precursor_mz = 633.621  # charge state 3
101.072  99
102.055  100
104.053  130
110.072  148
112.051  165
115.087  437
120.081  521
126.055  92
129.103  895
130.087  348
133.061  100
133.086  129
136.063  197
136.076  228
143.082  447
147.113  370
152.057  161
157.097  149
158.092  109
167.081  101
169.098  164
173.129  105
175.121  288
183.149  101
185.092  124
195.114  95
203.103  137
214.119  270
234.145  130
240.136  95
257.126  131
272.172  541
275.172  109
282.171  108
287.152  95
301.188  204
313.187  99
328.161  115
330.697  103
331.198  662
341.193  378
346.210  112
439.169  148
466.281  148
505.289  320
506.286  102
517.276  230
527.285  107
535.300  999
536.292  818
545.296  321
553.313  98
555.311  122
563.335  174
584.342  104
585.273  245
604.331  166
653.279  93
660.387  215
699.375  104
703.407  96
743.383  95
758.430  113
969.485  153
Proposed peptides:
  AAAAAKDDSDKENS[Phospho]VAGAK (0.55)
  AAAAAKDDS[Phospho]DKENSVAGAK (0.30)
Neutral mass: 1897.841 Da
Peak assignments for the leading candidate: [(147.113, "y1"), (275.172, "y3"), (346.210, "y4"), (143.082, "b2"), (214.119, "b3"), (129.103, "y1-18"), (130.087, "y1-17"), (466.281, "b6-18"), (115.087, "a2"), (102.055, "Imm-E")]

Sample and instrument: Sample organism: Neurospora crassa. Digestion protease: trypsin. Note that the instrument was Q Exactive.